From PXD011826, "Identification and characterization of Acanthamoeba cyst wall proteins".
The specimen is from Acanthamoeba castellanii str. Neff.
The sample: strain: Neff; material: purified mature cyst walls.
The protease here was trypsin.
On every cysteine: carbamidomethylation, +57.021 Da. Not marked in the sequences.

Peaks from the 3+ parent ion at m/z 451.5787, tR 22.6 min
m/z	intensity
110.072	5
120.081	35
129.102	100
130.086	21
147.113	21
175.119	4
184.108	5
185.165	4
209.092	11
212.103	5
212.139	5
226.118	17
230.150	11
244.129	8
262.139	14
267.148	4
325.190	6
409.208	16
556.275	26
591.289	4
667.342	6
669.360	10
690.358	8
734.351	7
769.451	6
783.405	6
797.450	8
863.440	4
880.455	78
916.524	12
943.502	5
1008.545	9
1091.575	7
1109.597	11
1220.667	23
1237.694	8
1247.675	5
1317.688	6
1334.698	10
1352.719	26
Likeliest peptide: DKTKPNLFFDK (high)
Mods: none
Formula: C63H97N15O18
Monoisotopic mass: 1351.7136 Da
Intensity explained: 85%
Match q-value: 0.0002
Organism: Acanthamoeba castellanii
Residues the ladder does not order: none
Fragment annotation: immonium F at 120.081, y1-H2O at 129.102, y1-NH3 at 130.086, y1 at 147.113, int PN-CO at 184.108, int PN at 212.103, int KT-H2O at 212.139, b2-H2O at 226.118, int KT at 230.150, b2 at 244.129, y2 at 262.139, int PNL at 325.190, y3 at 409.208, y4 at 556.275, b6-NH3 at 667.342, y5 at 669.360, int PNLFFD at 734.351, a7 at 769.451, y6 at 783.405, b7 at 797.450, y7 at 880.455, y8 at 1008.545, y9 at 1109.597, y10-NH3 at 1220.667, y10 at 1237.694, precursor at 1352.719